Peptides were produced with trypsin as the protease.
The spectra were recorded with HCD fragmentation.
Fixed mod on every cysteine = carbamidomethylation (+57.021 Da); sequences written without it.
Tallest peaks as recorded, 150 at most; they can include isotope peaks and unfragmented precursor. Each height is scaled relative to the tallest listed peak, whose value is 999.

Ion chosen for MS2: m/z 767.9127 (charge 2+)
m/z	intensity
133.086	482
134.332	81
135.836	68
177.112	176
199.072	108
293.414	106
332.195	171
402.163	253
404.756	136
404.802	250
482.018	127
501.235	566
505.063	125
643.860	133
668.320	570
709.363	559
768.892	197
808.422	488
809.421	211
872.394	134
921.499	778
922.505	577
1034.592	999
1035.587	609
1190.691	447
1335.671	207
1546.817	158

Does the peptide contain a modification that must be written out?
Nope.

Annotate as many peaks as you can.
332.20 y3, 709.36 y6, 808.42 y7, 921.50 y8, 1034.59 y9, 1190.69 y11, 402.16 b4, 501.24 b5, 199.07 b2-H2O, 809.42 y7 M+1, 922.51 y8 M+1, 1035.59 y9 M+1

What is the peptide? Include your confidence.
{"DTQGVILVYDVGQK": "almost certain"}

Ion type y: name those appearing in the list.
y3, y6, y7, y8, y9 and y11.

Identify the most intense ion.
Ion y9 is the peak at m/z 1034.592: the last 9 residues (ILVYDVGQK), charge 1+.

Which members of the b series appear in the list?
b4 and b5.

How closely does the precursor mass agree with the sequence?
From the calculated m/z, 767.9092, an error of +4.5 ppm follows.